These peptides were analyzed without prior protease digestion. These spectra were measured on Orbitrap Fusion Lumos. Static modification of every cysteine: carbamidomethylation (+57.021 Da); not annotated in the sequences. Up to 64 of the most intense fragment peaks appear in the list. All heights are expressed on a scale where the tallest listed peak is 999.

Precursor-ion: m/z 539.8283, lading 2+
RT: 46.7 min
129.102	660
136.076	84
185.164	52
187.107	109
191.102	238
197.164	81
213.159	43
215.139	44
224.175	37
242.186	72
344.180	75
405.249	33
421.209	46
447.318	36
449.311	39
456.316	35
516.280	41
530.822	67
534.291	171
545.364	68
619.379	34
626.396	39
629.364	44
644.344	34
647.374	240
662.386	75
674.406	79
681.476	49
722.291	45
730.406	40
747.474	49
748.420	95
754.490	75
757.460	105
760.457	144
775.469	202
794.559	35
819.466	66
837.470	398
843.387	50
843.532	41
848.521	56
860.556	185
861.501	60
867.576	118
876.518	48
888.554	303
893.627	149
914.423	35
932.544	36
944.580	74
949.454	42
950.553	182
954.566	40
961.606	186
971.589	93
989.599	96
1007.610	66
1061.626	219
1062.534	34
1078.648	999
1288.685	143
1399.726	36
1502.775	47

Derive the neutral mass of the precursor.
1077.642 Da, where the mass equals 2 times (m/z − 1.00728).

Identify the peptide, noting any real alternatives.
KLYEKLLTA (prob. 0.99)

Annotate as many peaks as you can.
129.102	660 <n/a>
136.076	84 <immonium Y>
185.164	52 <n/a>
187.107	109 <n/a>
191.102	238 <y2>
197.164	81 <n/a>
213.159	43 <n/a>
215.139	44 <n/a>
224.175	37 <b2-H2O>
242.186	72 <b2>
344.180	75 <n/a>
405.249	33 <b3>
421.209	46 <int. YEK>
447.318	36 <n/a>
449.311	39 <n/a>
456.316	35 <int. KLLT>
516.280	41 <b4-H2O>
530.822	67 <precursor-H2O 2+>
534.291	171 <b4>
545.364	68 <y5>
619.379	34 <n/a>
626.396	39 <n/a>
629.364	44 <n/a>
644.344	34 <n/a>
647.374	240 <n/a>
662.386	75 <b5>
674.406	79 <y6>
681.476	49 <n/a>
722.291	45 <n/a>
730.406	40 <n/a>
747.474	49 <a6>
748.420	95 <n/a>
754.490	75 <n/a>
757.460	105 <b6-H2O>
760.457	144 <n/a>
775.469	202 <b6>
794.559	35 <n/a>
819.466	66 <y7-H2O>
837.470	398 <y7>
843.387	50 <n/a>
843.532	41 <n/a>
848.521	56 <n/a>
860.556	185 <a7>
861.501	60 <n/a>
867.576	118 <n/a>
876.518	48 <n/a>
888.554	303 <b7>
893.627	149 <n/a>
914.423	35 <n/a>
932.544	36 <y8-H2O>
944.580	74 <n/a>
949.454	42 <n/a>
950.553	182 <y8>
954.566	40 <n/a>
961.606	186 <a8>
971.589	93 <b8-H2O>
989.599	96 <b8>
1007.610	66 <n/a>
1061.626	219 <n/a>
1062.534	34 <n/a>
1078.648	999 <precursor>
1288.685	143 <n/a>
1399.726	36 <n/a>
1502.775	47 <n/a>

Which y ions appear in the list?
y2, y5, y6, y7 and y8.

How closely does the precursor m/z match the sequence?
We calculate m/z 539.8290, so the error is -1.2 ppm.

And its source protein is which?
E3 ubiquitin-protein ligase SMURF1 (SMURF1, Q9HCE7, Homo sapiens), residues 739 to 747 (not unique: other genes encoding it, 1).

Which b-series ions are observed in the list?
b2, b3, b4, b5, b6, b7 and b8.